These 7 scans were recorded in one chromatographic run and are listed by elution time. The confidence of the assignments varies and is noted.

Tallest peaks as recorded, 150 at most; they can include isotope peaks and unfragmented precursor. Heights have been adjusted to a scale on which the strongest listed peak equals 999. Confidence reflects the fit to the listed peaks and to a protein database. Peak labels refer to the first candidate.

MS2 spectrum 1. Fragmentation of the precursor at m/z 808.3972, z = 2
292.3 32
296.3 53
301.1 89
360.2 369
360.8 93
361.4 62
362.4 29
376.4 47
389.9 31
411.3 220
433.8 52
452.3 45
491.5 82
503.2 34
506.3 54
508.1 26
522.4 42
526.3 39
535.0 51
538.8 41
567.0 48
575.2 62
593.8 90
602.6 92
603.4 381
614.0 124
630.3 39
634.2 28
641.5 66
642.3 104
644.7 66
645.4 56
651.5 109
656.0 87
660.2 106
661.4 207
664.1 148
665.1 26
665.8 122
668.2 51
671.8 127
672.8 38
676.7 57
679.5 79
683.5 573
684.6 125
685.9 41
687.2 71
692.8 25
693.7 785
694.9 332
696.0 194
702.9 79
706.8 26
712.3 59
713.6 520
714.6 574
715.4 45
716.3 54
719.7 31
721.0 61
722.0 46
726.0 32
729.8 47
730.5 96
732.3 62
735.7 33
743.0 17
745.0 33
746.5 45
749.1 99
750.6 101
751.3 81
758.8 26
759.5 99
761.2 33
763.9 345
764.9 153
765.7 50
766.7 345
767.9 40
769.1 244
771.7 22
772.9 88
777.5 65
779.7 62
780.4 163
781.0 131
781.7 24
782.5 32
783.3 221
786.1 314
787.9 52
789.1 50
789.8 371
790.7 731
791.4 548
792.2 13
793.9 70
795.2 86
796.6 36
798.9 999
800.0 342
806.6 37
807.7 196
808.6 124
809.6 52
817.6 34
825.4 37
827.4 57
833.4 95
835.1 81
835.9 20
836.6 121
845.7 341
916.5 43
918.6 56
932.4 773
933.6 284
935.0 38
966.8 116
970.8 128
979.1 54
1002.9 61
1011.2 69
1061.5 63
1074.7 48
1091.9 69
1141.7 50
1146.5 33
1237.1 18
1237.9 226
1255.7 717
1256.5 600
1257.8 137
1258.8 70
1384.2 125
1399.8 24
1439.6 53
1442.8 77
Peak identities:
parent-H2O++	798.9
b8+	932.4
b11+	1255.7
b11+ M+1	1256.5
y6+	683.5
y3+	360.2
b4+	411.3
b6+	661.4
y7-H2O+	780.4
y6+ M+1	684.6
b5-H2O+	506.3
b3+	296.3
b7+	817.6
Interpretation: HSADLHRDHADKGR with an M+1 precursor
Confidence: very strong
Molecular formula: C65H103N27O22; Intensity explained: 26%

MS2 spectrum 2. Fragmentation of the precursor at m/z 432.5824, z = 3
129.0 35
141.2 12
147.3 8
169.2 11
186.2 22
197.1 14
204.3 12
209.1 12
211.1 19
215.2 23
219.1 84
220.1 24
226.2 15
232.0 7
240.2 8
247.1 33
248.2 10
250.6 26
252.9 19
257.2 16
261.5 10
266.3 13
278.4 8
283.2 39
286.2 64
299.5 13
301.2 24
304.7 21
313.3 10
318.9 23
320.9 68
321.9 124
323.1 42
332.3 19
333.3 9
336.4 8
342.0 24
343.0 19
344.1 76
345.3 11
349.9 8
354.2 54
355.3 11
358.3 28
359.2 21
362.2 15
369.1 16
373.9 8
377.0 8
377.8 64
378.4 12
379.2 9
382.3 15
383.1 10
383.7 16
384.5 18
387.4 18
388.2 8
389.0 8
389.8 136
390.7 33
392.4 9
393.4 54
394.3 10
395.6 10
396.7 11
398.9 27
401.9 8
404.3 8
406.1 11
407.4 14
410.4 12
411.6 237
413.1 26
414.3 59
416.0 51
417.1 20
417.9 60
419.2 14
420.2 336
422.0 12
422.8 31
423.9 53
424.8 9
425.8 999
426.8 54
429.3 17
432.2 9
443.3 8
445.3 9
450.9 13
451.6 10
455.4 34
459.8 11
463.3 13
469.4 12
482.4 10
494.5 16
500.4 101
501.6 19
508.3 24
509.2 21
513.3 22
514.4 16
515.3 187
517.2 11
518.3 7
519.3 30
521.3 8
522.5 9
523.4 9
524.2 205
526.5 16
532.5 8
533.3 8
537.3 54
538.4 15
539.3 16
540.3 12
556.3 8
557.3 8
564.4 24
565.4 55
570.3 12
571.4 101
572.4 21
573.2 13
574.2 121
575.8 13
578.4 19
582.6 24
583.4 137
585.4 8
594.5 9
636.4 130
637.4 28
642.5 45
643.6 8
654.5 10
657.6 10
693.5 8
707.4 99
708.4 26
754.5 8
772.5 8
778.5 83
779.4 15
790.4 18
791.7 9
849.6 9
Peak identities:
y11+++ or b8-H2O++	389.8
b6-H2O+	636.4
y6++	321.9
y5+	571.4
y4+	500.4
b7-H2O+	707.4
b8-H2O+	778.5
y6+	642.5
y9++	455.4
y10++	519.3
b6-H2O+ M+1	637.4
y5+ M+1	572.4
y4+ M+1	501.6
b8-H2O+ M+1	779.4
y6+ M+1	643.6
Interpretation: EEKPAVAAAPK(+57.02)K
Confidence: moderate
Other candidates: EEKPAVAAAPKK(+57.02), very weak
The peaks do not settle the modification site.

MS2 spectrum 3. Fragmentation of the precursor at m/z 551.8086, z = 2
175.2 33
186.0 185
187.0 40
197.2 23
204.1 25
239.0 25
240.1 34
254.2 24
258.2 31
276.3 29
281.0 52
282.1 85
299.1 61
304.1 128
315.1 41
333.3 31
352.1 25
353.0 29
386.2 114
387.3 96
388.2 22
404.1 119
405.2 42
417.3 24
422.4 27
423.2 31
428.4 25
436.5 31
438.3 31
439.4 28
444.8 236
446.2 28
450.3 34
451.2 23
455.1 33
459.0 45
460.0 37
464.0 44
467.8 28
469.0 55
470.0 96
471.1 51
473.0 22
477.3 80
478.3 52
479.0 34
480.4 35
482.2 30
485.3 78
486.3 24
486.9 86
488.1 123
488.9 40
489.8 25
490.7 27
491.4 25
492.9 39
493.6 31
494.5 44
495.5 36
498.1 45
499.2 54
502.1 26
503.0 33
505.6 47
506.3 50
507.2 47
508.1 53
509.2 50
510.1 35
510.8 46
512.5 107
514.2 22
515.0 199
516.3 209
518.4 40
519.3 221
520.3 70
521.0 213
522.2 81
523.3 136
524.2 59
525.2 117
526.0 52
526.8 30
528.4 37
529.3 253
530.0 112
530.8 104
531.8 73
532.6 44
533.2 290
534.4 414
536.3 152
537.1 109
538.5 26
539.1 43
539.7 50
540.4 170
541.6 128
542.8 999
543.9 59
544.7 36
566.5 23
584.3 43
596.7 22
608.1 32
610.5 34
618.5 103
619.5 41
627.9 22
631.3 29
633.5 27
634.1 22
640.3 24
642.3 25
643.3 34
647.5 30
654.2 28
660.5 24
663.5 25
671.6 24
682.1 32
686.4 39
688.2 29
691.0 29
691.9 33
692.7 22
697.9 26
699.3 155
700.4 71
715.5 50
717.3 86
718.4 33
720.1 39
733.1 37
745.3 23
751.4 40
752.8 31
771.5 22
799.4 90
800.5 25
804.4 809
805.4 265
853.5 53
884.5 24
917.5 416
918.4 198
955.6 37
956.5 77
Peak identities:
parent-H2O++	542.8
y7+	804.4
y8+	917.5
y7+ M+1	805.4
y4+	519.3
y8+ M+1	918.4
b6+	699.3
y3+	404.1
b3+	386.2
y5+	618.5
y6+	717.3
b2-NH3+	282.1
b4+	485.3
b8+	956.5
b6+ M+1	700.4
y4+ M+1	520.3
b2+	299.1
b5+	584.3
y3+ M+1	405.2
y5+ M+1	619.5
y6+ M+1	718.4
b4+ M+1	486.3
Interpretation: K(+57.02)LSVVDQEK
Confidence: moderate
Other candidates: (+57.02)-KLSVVDQEK, very weak
The peaks do not settle the modification site.

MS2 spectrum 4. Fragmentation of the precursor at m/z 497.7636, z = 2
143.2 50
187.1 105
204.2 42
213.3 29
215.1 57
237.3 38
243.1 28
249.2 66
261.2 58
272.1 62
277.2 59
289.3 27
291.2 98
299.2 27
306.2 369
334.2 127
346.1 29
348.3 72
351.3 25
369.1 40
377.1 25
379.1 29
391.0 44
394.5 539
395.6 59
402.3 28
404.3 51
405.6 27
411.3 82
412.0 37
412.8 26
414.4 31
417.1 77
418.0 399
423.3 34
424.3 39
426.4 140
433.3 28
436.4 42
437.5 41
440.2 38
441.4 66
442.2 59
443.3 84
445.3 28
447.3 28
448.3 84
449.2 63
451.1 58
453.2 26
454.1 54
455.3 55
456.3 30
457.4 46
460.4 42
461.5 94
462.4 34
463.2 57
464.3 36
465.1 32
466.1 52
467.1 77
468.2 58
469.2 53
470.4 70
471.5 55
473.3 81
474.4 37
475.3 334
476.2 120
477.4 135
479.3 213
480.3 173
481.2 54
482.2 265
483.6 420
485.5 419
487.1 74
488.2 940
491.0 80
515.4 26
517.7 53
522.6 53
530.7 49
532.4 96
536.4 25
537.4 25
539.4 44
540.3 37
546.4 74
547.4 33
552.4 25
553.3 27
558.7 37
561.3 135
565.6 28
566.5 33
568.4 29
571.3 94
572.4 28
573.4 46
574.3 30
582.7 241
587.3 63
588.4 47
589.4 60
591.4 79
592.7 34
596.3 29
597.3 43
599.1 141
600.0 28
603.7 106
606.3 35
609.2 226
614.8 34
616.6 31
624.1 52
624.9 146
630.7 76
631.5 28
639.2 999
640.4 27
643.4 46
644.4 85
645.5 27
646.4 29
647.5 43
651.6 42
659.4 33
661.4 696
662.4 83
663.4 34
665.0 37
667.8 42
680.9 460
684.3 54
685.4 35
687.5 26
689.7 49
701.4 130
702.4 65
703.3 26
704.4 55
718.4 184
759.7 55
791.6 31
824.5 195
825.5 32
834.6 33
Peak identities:
y6+	661.4
a2+	306.2
y7+	824.5
b2+	334.2
y2-NH3+	187.1
y3+	291.2
y5+	532.4
y6-NH3+	644.4
y6+ M+1	662.4
b3+	463.2
b5+	704.4
a1+	143.2
y2+	204.2
y7+ M+1	825.5
y6-NH3+ M+1	645.5
Interpretation: (+57.02)-LYEQLSGK
Confidence: weak

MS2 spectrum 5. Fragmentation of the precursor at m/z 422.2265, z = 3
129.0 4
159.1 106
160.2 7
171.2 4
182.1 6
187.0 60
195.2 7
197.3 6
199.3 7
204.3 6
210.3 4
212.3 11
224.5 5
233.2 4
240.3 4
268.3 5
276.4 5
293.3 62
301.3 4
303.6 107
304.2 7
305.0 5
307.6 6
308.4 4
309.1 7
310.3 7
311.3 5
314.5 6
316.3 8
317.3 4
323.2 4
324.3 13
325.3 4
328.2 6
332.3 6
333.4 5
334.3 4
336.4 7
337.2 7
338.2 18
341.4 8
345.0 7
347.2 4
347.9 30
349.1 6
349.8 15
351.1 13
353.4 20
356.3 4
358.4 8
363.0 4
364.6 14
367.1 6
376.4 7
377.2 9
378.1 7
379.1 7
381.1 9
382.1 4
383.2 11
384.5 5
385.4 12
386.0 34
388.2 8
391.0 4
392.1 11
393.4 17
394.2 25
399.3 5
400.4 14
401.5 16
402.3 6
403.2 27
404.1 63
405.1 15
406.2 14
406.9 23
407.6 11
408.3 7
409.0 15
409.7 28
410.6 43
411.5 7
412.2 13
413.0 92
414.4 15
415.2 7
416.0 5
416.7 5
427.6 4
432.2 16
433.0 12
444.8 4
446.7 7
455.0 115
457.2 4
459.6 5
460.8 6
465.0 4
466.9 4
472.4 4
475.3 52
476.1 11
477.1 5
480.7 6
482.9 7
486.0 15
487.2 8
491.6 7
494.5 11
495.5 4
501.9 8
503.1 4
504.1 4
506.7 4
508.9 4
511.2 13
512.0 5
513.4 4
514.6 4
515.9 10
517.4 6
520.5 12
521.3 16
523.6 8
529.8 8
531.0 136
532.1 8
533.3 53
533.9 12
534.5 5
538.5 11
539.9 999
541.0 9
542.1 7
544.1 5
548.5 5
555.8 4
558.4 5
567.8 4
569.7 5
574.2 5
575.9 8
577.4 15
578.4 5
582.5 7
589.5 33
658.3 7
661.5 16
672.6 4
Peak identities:
y8++	539.9
y8-H2O++	531.0
a2+	159.1
b2+	187.0
y7++	475.3
y9++	589.5
y5++	353.4
Interpretation: SVEMLKEM(+57.02)IK
Confidence: very weak
Other candidates: SVEMLKEMIK(+57.02), very weak; SVEMLK(+57.02)EMIK, very weak; SVEMLKE(+57.02)MIK, very weak
The peaks do not settle the modification site.

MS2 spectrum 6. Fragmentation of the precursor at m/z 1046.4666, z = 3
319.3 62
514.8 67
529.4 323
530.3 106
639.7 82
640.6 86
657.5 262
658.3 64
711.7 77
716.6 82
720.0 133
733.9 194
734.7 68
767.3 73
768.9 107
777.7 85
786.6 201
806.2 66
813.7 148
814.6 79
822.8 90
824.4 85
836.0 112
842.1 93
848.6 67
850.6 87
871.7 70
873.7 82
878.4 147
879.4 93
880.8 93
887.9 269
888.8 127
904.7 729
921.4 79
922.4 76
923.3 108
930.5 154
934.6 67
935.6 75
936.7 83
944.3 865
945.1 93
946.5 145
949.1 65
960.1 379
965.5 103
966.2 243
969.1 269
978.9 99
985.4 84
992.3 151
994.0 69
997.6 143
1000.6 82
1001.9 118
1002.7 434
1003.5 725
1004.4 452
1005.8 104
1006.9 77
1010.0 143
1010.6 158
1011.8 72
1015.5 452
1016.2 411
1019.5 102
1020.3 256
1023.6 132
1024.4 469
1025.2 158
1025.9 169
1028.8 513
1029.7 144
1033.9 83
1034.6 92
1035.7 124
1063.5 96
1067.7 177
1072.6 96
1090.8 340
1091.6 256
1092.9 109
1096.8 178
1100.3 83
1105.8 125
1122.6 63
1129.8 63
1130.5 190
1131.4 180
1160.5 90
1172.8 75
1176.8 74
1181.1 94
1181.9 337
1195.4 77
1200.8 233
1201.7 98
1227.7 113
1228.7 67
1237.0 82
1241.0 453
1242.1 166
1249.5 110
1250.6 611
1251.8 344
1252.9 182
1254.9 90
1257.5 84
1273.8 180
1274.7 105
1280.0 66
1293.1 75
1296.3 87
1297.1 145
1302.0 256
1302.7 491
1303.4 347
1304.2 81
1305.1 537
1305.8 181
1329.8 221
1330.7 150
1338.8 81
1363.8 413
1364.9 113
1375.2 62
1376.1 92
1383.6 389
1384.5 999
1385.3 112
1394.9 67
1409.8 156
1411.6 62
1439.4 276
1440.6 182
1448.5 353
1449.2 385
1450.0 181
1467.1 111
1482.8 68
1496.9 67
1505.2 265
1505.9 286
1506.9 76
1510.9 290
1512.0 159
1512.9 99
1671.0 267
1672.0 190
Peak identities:
y23++	1384.5
b15++	944.3
y15++	904.7
y9+	1003.5
y11+	1250.6
b21++	1305.1
y22++	1302.7
b16++	1024.4
b20++	1241.0
y9+ M+1	1004.4
y12+	1363.8
y24++	1448.5
y11+ M+1	1251.8
y10+	1090.8
y5+	529.4
y13+	1510.9
y16++	969.1
y14+	1671.0
y25++	1505.2
y6+	657.5
y10+ M+1	1091.6
y7+	786.6
y18++	1130.5
y14+ M+1	1672.0
b18++	1096.8
y13+ M+1	1512.0
b8+	878.4
y8+	946.5
y12+ M+1	1364.9
y14++	836.0
y5+ M+1	530.3
y10-H2O+	1072.6
y19++	1181.1
b8+ M+1	879.4
b15-H2O++	935.6
b19++	1176.8
y6+ M+1	658.3
y23-H2O++	1375.2
y3+	319.3
Interpretation: KLEYGGQ(+0.98)TWHEHC(+57.02)FLC(+57.02)SGC(+57.02)EQPLGSR
Confidence: weak
Other candidates: KLEYGGQTWHEHC(+57.02)FLC(+57.02)SGC(+57.02)EQPLGSR with an M+1 precursor, very weak
The 1 Da shift has two readings: isotope or deamidation.

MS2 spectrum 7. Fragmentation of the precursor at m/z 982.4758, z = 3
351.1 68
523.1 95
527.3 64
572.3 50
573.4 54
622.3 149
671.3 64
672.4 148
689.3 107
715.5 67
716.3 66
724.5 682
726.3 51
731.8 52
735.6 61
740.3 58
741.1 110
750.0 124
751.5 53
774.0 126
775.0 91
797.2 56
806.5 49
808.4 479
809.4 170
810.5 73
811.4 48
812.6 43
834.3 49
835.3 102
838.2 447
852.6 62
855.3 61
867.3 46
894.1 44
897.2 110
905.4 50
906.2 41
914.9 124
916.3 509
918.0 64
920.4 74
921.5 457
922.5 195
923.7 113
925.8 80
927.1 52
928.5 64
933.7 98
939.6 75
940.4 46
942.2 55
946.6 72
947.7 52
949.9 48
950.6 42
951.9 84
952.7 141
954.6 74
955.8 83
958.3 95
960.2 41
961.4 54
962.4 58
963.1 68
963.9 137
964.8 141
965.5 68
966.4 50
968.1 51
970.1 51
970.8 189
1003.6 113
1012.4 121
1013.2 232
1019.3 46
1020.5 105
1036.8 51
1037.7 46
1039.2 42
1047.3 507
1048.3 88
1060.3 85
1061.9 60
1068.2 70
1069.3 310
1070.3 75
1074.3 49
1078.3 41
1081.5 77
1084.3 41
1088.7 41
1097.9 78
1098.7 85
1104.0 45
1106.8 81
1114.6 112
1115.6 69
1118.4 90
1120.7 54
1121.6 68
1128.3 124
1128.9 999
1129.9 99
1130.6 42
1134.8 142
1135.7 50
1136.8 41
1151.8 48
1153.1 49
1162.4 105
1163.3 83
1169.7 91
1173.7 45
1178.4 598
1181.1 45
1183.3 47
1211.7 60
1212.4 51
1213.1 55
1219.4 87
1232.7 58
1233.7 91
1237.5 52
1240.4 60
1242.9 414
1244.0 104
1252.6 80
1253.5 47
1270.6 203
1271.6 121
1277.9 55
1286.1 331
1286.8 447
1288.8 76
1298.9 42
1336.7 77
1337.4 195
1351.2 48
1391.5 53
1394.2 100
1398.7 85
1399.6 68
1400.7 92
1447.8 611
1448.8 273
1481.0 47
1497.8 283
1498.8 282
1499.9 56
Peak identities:
y21++	1128.9
y14++	724.5
y14+	1447.8
y22++	1178.4
y18++	916.3
y20++	1047.3
y8+	808.4
y9+	921.5
y16++	838.2
y23++	1242.9
y24++	1286.1
b20++	1069.3
b14+	1497.8
b14+ M+1	1498.8
y14+ M+1	1448.8
b12+	1270.6
y9+ M+1	922.5
y8+ M+1	809.4
y6+	622.3
b7-NH3+	672.4
y11+	1134.8
y15++	774.0
b12+ M+1	1271.6
b19++	1012.4
y10-NH3+ or b19-H2O++	1003.6
b10+	1114.6
b7+	689.3
b22++	1162.4
y10+	1020.5
b8-NH3+	835.3
y5+	523.1
b13+	1398.7
b20-H2O++	1060.3
b12-H2O+	1252.6
y25++	1336.7
b10+ M+1	1115.6
b8+	852.6
y7+	751.5
y11+ M+1	1135.7
Interpretation: ASNTSEVYFDGVKVPSENVLGEVGDGFK with an M+1 precursor
Confidence: weak
Other candidates: ASNTSEVYFDGVKVPSEN(+0.98)VLGEVGDGFK, very weak
The 1 Da shift has two readings: isotope or deamidation.

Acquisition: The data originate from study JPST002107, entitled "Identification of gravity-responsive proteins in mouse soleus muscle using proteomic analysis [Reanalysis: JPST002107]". The sample originates from Mus musculus. Soleus muscle proteins, apparently split into soluble and insoluble fractions, tryptic digestion, LC-MS/MS data-dependent acquisition on LTQ Orbitrap Elite; Mascot search against UniProt, 1% FDR; label-free quantification in Progenesis. Digestion protease: trypsin. These are CID spectra acquired on LTQ Orbitrap Elite. Fragment m/z values are accurate only to about 0.5.